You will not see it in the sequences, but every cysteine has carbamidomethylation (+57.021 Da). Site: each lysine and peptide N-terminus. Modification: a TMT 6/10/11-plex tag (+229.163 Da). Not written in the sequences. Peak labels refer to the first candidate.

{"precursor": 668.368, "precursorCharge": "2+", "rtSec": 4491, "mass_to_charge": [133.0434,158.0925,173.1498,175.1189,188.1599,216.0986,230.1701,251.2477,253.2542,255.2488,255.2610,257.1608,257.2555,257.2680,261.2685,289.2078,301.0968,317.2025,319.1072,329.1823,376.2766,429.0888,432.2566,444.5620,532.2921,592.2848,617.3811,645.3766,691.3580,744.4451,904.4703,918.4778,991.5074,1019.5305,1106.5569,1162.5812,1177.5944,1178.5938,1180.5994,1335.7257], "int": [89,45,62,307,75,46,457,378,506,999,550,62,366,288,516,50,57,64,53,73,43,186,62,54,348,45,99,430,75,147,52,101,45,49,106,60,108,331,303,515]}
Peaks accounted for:
- y1+ +R, 175.1189
- y4+ +SAV, 432.2566
- y5+ +C, 592.2848
- y6+ +V, 691.3580
- y8+ +NL, 918.4778
- y9+ +T, 1019.5305
- b1+ +S, 317.2025
- b3+ +TN, 532.2921
- b4+ +L, 645.3766
- b5+ +V, 744.4451
- b6+ +C, 904.4703
- b7+ +S, 991.5074
- y1-NH3+, 158.0925
- y2-NH3+, 257.1608
- a1+, 289.2078
- a4+, 617.3811
- parent+, 1335.7257
- int CSA-H2O, 301.0968
- int CSA, 319.1072
- int TNL, 329.1823
- immonium C(cam), 133.0434
- tag ion, 230.1701
Proposed sequence: STNLVCSAVR
Confidence: confident
Elemental formula: C52[13C]4H99N16[15N]O18S | Intensity explained: 39% | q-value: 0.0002 | Protein match: Carnitine O-palmitoyltransferase 2, mitochondrial (A0A3Q2CFS4) | Residues: 162-171 | Order not shown by the fragments: A8-V9

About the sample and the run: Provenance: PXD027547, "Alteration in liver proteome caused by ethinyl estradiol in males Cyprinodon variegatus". Organism: Cyprinodon variegatus. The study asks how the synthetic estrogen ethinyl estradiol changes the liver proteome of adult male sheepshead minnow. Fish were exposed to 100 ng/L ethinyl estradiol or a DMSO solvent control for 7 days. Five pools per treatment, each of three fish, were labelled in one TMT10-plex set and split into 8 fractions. Sample details: run type: fraction series; material: liver; sex: male; TMT mix: 5 ethinyl estradiol 100 ng/L pools and 5 solvent control (DMSO) pools; time: 7 days exposure. enzyme=trypsin. Mass spectrometer used: LTQ Orbitrap Elite.